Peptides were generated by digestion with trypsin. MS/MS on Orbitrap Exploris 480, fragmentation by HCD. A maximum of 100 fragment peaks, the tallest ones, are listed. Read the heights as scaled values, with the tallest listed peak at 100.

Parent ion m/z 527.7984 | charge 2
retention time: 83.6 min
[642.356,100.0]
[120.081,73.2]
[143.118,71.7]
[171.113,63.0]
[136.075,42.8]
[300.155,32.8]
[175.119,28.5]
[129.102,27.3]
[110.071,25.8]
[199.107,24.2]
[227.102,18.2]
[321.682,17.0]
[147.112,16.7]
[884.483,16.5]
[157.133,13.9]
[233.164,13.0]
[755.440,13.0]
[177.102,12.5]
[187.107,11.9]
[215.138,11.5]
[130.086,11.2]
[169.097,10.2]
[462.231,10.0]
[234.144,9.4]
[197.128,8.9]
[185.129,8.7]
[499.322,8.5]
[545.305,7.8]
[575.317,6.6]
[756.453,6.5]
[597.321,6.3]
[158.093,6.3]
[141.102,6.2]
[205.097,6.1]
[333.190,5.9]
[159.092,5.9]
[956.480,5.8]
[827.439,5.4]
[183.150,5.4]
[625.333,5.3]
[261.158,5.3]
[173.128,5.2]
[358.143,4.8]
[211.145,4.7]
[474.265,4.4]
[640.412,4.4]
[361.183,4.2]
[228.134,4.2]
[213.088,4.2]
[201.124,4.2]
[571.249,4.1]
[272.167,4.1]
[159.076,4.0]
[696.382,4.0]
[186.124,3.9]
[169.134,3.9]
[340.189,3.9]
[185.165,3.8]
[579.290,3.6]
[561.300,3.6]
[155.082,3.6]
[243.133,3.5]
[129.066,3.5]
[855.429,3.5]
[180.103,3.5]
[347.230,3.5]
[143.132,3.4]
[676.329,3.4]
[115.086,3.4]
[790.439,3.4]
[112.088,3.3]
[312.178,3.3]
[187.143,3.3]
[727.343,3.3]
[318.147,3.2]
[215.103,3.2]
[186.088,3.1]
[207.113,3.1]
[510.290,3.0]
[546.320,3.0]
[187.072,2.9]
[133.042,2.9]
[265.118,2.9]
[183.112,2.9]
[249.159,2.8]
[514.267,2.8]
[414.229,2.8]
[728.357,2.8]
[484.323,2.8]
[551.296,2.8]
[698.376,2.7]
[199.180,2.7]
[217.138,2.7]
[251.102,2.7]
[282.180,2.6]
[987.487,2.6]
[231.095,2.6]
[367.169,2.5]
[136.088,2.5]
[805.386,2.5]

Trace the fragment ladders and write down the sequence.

Precursor m/z = 527.7984, charge = 2+, neutral mass = 1053.582 Da.

y series, C-terminal end first, starting from the mass of water plus a proton (19.018):
y1 175.119: +156.101 = R
y? 361.183: +186.064 = perhaps W, or A + D, or E + G (order unknown)
y? 474.265: +113.082 = L/I
y? 545.305: +71.040 = A
y? 642.356: +97.051 = P
y? 755.440: +113.084 = L/I
y? 884.483: +129.043 = E
Last y ion to MH+: 170.11 = perhaps A + V, or G + L/I (order unknown)

The b ions, taken from the N-terminus, build up from a proton (1.007):
b2 171.113: +170.106 = perhaps A + V, or G + L/I (order unknown)
b3 300.155: +129.042 = E
b5 510.290: +210.135 = perhaps L/I + P (order unknown)

The steps fix <170.106>ELPAL<186.064>R, where a mass stands for residues that they leave open. Read L as L or I.

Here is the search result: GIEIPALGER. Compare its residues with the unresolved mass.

170.106 Da is GI, whose residues add up to 170.106.
186.064 Da is GE, whose residues add up to 186.064.
Total: 1053.582 Da calculated, 1053.582 Da from the precursor.

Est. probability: 99%
Ions assigned: [(642.356, "y6"), (143.118, "a2"), (171.113, "b2"), (300.155, "b3"), (175.119, "y1"), (321.682, "y6 2+"), (884.483, "y8"), (755.440, "y7"), (545.305, "y5"), (158.093, "y1-NH3"), (625.333, "y6-NH3"), (474.265, "y4"), (361.183, "y3"), (340.189, "internal EIP"), (112.088, "immonium R-NH3"), (510.290, "b5"), (282.180, "internal IPA")]